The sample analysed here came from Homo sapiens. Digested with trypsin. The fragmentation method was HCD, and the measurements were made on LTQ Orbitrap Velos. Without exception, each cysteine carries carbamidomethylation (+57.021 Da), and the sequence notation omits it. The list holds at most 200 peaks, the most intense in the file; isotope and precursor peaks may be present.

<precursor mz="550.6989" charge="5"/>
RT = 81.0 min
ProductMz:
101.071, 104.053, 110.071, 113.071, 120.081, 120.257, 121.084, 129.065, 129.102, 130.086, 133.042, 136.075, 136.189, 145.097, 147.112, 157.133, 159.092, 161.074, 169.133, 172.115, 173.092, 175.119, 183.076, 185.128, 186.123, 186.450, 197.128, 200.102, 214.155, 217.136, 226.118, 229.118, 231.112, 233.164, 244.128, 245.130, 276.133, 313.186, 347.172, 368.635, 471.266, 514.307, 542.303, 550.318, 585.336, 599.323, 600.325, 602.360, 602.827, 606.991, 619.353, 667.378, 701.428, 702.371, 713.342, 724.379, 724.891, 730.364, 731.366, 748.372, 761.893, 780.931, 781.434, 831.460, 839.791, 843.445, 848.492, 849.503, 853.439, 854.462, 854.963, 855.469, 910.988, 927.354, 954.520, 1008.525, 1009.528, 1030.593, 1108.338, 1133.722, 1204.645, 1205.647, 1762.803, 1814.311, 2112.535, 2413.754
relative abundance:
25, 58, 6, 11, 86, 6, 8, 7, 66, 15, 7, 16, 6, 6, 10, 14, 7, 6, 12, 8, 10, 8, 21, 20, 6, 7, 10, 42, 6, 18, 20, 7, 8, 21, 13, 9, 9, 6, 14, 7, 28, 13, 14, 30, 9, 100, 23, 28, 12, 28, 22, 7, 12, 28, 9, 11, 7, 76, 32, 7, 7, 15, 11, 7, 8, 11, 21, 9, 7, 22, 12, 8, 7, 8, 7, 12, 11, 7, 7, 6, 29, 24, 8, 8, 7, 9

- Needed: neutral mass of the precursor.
  Using (m/z − 1.00728) × 5, the mass is 2748.458 Da.

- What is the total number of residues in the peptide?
  24 amino acid residues.

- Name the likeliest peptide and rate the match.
  SRINAGMLAQFIDKPVCFVGRLEK, very strong, 99%

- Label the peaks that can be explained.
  [(599.323, "b6"), (120.081, "imm(F)"), (730.364, "b7"), (129.102, "y1-H2O"), (104.053, "imm(M)"), (200.102, "internal-AQ"), (731.366, "b7 isotope"), (1204.645, "y10"), (471.266, "b4"), (602.360, "y5"), (702.371, "a7"), (101.071, "imm(Q)"), (1205.647, "y10 isotope"), (600.325, "b6 isotope"), (854.462, "y14++"), (848.492, "y7"), (185.128, "internal-LA"), (217.136, "internal-ML-CO"), (780.931, "y13++"), (130.086, "y1-NH3"), (347.172, "internal-AQF"), (157.133, "internal-LA-CO"), (542.303, "b5"), (244.128, "internal-DK"), (514.307, "a5"), (1008.525, "y8"), (854.963, "y14++ isotope"), (169.133, "internal-PV-CO"), (602.827, "y10++"), (701.428, "y6"), (781.434, "y13++ isotope"), (1009.528, "y8 isotope"), (843.445, "b8"), (197.128, "internal-PV"), (147.112, "y1"), (276.133, "internal-QF"), (849.503, "y7 isotope"), (585.336, "y5-NH3"), (713.342, "b7-NH3"), (245.130, "internal-ML"), (121.084, "imm(F) isotope"), (855.469, "y14++ 2nd isotope"), (133.042, "imm(C(cam))"), (229.118, "internal-ID"), (129.065, "internal-AG"), (313.186, "internal-LAQ")]

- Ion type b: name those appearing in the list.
  b4, b5, b6, b7 and b8.

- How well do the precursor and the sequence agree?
  With a calculated m/z of 550.6986, the error comes to +0.5 ppm.